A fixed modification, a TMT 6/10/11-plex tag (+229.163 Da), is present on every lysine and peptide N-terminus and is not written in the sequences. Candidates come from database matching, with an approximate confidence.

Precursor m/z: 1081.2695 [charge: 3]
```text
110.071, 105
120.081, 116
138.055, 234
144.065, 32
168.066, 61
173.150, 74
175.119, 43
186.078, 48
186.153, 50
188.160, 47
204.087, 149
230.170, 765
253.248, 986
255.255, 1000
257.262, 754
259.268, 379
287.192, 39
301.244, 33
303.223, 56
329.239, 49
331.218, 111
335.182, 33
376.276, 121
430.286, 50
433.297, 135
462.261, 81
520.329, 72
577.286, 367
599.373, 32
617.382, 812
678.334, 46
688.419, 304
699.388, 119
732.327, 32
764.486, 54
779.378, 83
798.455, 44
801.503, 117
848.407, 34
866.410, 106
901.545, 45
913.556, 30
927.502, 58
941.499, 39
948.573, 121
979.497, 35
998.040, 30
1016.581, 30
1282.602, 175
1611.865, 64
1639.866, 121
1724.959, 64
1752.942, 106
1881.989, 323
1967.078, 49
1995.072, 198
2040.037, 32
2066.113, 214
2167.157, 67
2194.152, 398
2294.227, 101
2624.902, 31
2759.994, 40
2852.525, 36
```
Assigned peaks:
m/z 376.276: y1 +K
m/z 433.297: y2 +G
m/z 520.329: y3 +S
m/z 617.382: y4 +P
m/z 688.419: y5 +A
m/z 801.503: y6 +L
m/z 948.573: y7 +F
m/z 331.218: b1 +T
m/z 462.261: b2 +M
m/z 577.286: b3 +D
m/z 678.334: b4 +T
m/z 779.378: b5 +T
m/z 866.410: b6 +S
m/z 979.497: b7 +L
m/z 1282.602: b10 +TSD
m/z 1639.866: b11 +K
m/z 1752.942: b12 +L
m/z 1881.989: b13 +E
m/z 941.499: b13^2
m/z 1995.072: b14 +L
m/z 998.040: b14^2
m/z 2066.113: b15 +A
m/z 2294.227: b17 +EV
m/z 599.373: y4-18
m/z 848.407: b6-18
m/z 303.223: a1
m/z 1611.865: a11
m/z 1724.959: a12
m/z 1967.078: a14
m/z 120.081: imm F
m/z 230.170: tag ion
Match: TMDTTSLTSDKLELAEVFLAPSGK (prob. 0.99)
PTMs: only the fixed ones | Molecular formula: C135[13C]12H244N29[15N]3O46S | Theoretical neutral mass: 3240.7772 Da | Precursor mass error: +2.9 ppm | Backbone bonds with an ion: 20 of 23

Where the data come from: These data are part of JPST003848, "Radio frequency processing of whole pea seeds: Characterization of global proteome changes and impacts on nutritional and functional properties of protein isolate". Sampled organism(s): Lathyrus oleraceus subsp. oleraceus. Recorded for this sample: material: seed protein isolate. The proteins had been digested by trypsin. Instrument: Q Exactive.